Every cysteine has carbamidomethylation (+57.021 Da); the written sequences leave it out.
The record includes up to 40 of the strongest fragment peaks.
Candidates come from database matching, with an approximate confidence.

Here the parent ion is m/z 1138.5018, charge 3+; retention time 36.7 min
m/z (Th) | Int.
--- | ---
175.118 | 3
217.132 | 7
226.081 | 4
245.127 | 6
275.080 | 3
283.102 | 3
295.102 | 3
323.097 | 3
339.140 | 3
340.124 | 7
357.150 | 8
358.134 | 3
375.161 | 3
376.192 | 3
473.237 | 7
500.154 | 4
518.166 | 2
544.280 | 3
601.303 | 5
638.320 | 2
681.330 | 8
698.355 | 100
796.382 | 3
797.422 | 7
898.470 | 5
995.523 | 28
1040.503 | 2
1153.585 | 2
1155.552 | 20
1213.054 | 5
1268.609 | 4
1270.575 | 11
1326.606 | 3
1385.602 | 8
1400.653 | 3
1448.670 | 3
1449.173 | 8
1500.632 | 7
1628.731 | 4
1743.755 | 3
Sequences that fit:
* ENGGCPFLDAD[Dehydrated]KDGVLDKDDDCPTVPGPASNR - doubtful, 25%
* ENGGCPFLDADKD[Dehydrated]GVLDKDDDCPTVPGPASNR - doubtful, 25%
* ENGGCPFLD[Dehydrated]ADKDGVLDKDDDCPTVPGPASNR - doubtful, 25%
* none of these - doubtful, 25%
The fragments leave the site open.
Fragment matches, taking the likeliest candidate:
175.118: y1
376.192: y3
544.280: y5
601.303: y6
698.355: y7
797.422: y8
898.470: y9
995.523: y10
1155.552: y11
1270.575: y12
1385.602: y13
1500.632: y14
1628.731: y15
1743.755: y16
1326.606: y25(2+)
1448.670: y27(2+)
358.134: b4
518.166: b5
681.330: y7-NH3
226.081: b2-H2O
283.102: b3-H2O
340.124: b4-H2O
500.154: b5-H2O
217.132: internal PF-CO
245.127: internal PF
275.080: internal GGC
473.237: internal PFLD
1449.173: y27(2+) 13C

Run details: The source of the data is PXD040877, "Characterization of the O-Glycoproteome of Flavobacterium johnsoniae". Taxon: Flavobacterium johnsoniae UW101. The study characterises the O-glycoproteome of the gliding Bacteroidota bacterium Flavobacterium johnsoniae, identifying glycosylation sites and the major glycan structure. Cells were fractionated into membrane (cell envelope), soluble and culture fluid fractions. Each fraction was separated by SDS-PAGE into 12 bands and analysed. Sample details: strain: UW101; extract: SDS-PAGE gel bands, trypsin digest. For digestion, trypsin was used. The instrument was Orbitrap Fusion Lumos.